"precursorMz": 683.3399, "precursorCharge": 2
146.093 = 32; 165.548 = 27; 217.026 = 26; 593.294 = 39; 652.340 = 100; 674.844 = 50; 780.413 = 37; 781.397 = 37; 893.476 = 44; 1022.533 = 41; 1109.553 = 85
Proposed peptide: QQSELQSQVRY
Conf.: 99%
Chemical formula: C57H92N18O21
Theoretical neutral mass: 1364.6684 Da
Precursor mass error: -2.3 ppm
Matched intensity: 59%
Source protein: LIM and SH3 domain protein 1 (Lasp1, Q61792)
Location: 76-86
Taxon: Mus musculus
Neutral mass: 1364.665 Da
Specificity: one end was not made by the enzyme
Identified fragments:
mz,ion
652.340,y5
780.413,y6
893.476,y7
1022.533,y8
1109.553,y9

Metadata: Species: Mus musculus. Proteolysis was carried out with trypsin. The measurements used Orbitrap Exploris 480 as the mass spectrometer and HCD for fragmentation.